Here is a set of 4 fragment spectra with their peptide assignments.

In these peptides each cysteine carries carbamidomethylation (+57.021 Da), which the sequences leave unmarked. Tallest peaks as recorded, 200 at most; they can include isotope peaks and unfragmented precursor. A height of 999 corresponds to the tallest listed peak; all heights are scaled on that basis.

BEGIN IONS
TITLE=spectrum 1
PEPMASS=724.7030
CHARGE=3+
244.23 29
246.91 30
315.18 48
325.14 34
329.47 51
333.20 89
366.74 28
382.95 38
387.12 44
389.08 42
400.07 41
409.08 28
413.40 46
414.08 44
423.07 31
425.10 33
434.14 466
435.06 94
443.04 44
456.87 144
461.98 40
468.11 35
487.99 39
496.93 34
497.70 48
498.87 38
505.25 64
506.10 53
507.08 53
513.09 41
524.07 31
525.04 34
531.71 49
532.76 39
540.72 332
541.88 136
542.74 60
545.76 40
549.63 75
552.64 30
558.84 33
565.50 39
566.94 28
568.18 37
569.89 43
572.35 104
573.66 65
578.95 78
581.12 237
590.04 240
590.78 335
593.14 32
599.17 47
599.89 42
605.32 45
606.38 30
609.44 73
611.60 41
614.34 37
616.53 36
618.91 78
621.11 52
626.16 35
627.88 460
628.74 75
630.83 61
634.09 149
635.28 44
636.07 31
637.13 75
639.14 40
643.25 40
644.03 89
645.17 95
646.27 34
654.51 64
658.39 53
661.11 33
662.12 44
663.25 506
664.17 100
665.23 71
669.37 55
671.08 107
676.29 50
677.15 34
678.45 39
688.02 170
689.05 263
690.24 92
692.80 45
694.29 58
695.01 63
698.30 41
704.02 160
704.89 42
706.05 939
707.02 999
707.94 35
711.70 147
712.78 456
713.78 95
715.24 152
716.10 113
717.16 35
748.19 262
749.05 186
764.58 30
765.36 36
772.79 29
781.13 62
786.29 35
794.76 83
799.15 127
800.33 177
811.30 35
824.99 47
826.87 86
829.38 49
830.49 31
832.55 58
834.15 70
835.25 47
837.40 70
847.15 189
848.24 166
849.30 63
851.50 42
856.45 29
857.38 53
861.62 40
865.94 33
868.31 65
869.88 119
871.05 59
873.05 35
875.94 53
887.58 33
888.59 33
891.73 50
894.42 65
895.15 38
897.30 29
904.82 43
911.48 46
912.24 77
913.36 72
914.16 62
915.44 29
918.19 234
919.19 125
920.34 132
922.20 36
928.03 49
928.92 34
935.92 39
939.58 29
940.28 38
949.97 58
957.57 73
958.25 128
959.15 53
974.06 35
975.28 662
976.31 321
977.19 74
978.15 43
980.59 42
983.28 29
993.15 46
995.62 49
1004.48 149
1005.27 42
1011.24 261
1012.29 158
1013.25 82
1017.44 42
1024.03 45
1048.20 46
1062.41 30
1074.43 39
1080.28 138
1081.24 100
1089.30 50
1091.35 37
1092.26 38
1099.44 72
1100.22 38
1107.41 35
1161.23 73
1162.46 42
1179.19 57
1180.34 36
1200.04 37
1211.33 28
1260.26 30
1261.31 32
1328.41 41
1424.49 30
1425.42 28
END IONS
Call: EQGQQEVIVSVGAVNEATWK
Certainty: very strong, 99%
Modified residues: none; Elemental formula: C94H150N26O33
Annotation: y2+ = 333.20, y3+ = 434.14, y3+ M+1 = 435.06, b4+ = 443.04, b10-H2O++ = 540.72, y11++ = 581.12, b11-H2O++ = 590.04, b12++ = 627.88, y5+ = 634.09, y5+ M+1 = 635.28, b13++ = 663.25, b14++ = 712.78, y6+ = 748.19, b7+ = 799.15, y7+ = 847.15, b17++ = 869.88, b8+ = 912.24, y8+ = 918.19, y8+ M+1 = 919.19, b18++ or y17-H2O++ = 920.34, y9-NH3+ or y18++ = 958.25, y9+ = 975.28, y9+ M+1 = 976.31, b19-H2O++ = 1004.48, b9+ = 1011.24, b9+ M+1 = 1012.29, y10+ = 1074.43, b10-H2O+ = 1080.28, b10-H2O+ M+1 = 1081.24, b14+ = 1424.49, b14+ M+1 = 1425.42

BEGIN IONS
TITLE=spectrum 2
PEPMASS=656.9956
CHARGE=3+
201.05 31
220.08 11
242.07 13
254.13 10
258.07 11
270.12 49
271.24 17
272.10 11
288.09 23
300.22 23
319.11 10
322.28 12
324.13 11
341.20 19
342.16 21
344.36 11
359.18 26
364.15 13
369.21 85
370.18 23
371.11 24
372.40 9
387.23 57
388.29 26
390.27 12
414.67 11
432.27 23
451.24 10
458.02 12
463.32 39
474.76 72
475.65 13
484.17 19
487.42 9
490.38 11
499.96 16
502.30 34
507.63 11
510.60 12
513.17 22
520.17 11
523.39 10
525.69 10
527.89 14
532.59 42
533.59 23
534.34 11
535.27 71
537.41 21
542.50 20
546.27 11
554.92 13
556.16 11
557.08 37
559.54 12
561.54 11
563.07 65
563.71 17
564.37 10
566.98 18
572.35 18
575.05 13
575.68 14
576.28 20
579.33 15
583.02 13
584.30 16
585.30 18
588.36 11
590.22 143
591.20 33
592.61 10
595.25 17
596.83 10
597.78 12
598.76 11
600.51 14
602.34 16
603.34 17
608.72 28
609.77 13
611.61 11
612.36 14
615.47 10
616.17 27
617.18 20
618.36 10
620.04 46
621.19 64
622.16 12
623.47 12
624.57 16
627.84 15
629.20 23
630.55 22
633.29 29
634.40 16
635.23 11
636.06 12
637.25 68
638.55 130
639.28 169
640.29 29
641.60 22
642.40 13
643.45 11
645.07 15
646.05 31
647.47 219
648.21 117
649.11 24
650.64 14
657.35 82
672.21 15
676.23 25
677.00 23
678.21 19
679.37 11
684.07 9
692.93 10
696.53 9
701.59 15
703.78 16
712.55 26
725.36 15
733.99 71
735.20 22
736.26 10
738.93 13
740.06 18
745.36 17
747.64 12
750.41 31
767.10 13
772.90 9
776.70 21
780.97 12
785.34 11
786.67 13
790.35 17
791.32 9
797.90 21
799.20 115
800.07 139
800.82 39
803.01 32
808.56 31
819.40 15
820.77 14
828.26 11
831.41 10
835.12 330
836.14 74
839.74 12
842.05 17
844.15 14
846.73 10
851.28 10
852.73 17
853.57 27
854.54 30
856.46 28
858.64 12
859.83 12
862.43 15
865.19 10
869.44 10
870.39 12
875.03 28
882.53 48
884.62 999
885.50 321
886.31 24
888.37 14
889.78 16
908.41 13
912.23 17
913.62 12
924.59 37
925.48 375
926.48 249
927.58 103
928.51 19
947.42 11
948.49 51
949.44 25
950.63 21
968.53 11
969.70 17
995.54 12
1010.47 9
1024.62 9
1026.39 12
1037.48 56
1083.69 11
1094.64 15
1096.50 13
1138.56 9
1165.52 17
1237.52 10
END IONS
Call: TVVAMDGGLYEHYPLFR isolated at M+1
Certainty: very strong, 99%
Modified residues: none; Elemental formula: C91H134N22O25S
Annotation: b2+ = 201.05, b3+ = 300.22, b4+ = 371.11, b5+ = 502.30, y15+++ = 590.22, b12++ = 637.25, y10-NH3++ or y10-H2O++ = 639.28, y10++ = 648.21, y12++ = 733.99, y13++ = 799.20, y14++ = 835.12, y15++ = 884.62

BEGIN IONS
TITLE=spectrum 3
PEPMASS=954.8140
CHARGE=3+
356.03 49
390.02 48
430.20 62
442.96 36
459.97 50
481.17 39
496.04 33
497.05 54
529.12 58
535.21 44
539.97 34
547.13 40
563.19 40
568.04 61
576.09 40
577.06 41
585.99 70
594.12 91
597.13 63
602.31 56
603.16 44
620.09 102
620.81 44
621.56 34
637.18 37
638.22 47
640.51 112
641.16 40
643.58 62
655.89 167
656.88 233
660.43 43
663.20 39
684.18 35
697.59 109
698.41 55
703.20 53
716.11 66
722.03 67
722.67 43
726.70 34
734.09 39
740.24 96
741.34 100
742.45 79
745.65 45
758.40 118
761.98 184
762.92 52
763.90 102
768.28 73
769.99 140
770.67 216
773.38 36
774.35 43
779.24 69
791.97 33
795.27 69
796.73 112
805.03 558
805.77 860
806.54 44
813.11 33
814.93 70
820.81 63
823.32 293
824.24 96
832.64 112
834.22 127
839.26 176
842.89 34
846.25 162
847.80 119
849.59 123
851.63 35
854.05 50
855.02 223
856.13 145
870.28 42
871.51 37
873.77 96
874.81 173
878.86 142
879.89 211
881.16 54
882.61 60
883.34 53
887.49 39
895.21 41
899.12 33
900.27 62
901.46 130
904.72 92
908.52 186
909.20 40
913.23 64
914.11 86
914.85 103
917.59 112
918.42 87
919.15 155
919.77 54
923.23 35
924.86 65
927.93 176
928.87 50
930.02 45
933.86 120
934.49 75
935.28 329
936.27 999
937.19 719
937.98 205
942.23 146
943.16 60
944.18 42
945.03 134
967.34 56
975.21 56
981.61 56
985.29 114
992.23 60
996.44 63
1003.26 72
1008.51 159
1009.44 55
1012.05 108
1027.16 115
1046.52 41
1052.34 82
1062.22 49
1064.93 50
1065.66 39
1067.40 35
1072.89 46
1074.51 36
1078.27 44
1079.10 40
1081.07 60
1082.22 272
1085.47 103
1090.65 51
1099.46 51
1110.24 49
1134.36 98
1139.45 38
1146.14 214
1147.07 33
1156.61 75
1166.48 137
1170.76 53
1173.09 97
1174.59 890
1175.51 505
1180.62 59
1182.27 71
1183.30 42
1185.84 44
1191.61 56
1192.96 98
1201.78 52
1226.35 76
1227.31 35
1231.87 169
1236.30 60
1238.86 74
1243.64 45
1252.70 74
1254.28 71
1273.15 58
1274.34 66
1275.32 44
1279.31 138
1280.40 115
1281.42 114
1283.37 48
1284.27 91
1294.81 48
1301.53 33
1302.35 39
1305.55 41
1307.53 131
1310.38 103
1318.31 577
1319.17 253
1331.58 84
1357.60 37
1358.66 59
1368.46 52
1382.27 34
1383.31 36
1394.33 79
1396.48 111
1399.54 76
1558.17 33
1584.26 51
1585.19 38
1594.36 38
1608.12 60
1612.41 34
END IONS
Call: LISSLGQFVTGNSYDPDEVVDIHVEK isolated at M+1
Certainty: very strong, 99%
Modified residues: none; Elemental formula: C127H197N31O44
Annotation: y11++ = 640.51, y6+ = 740.24, y14++ = 823.32, y15++ = 879.89, y16++ = 908.52, a9+ = 917.59, y18++ = 1008.51, b19++ = 1012.05, b10+ = 1046.52, y19++ = 1082.22, y20++ = 1146.14, y21++ = 1174.59, y24++ = 1318.31

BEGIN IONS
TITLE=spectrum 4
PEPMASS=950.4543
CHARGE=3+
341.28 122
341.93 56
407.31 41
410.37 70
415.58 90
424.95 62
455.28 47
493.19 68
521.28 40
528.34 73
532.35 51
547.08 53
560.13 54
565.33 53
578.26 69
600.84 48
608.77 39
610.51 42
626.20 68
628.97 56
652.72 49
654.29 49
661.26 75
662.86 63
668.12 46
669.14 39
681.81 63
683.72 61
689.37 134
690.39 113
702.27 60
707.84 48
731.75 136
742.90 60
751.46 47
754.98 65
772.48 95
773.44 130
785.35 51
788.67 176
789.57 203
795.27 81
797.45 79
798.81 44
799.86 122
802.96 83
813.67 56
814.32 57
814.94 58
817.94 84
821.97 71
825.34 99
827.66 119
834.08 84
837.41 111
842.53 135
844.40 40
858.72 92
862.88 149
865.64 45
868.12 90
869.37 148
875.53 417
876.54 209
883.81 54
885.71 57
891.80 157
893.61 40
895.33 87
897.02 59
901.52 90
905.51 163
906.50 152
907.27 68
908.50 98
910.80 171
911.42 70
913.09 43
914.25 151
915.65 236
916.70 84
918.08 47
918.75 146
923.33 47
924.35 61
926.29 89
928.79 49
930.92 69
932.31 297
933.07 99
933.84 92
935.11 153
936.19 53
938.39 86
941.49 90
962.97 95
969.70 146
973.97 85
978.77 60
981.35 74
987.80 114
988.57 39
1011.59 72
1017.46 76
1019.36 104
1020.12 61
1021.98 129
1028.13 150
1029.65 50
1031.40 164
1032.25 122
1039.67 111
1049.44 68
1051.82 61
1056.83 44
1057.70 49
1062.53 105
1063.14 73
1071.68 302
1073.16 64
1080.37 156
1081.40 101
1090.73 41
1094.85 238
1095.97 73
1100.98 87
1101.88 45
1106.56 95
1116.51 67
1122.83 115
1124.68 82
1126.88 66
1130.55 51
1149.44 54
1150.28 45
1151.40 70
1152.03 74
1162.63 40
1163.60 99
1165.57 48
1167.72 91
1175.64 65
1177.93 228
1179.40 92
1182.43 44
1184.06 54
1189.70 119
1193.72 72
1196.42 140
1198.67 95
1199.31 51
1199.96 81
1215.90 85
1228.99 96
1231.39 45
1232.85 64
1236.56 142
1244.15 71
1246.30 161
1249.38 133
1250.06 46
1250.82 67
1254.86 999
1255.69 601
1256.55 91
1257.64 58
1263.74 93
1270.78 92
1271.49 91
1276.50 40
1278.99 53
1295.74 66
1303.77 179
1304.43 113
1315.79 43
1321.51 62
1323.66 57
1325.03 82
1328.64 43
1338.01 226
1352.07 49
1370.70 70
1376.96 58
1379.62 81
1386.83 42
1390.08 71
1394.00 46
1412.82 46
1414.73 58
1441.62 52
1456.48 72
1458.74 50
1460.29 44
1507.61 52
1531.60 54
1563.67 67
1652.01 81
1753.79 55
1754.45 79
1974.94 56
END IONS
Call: ADGLSGGHWFDLTTESDIASVSFNPPK isolated at M+1
Certainty: strong, 85%
Modified residues: none; Elemental formula: C127H186N32O43
Annotation: y3+ = 341.28, y4+ = 455.28, y6+ = 689.37, y7+ or y15-NH3++ = 788.67, y24+++ = 869.37, y8+ = 875.53, y8+ M+1 = 876.54, b17++ = 895.33, b19++ = 987.80, b20-H2O++ = 1021.98, b20++ = 1031.40, b21-H2O++ = 1071.68, b24++ = 1254.86, b14+ = 1458.74

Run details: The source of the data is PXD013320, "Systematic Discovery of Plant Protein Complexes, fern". The sample analysed here came from Ceratopteris richardii. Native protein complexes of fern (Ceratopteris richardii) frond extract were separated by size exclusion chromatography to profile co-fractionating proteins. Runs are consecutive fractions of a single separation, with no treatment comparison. Peptides were produced with trypsin as the protease. The instrument in this experiment was Orbitrap Fusion. Low-resolution MS/MS; allow 0.5 m/z on fragment masses.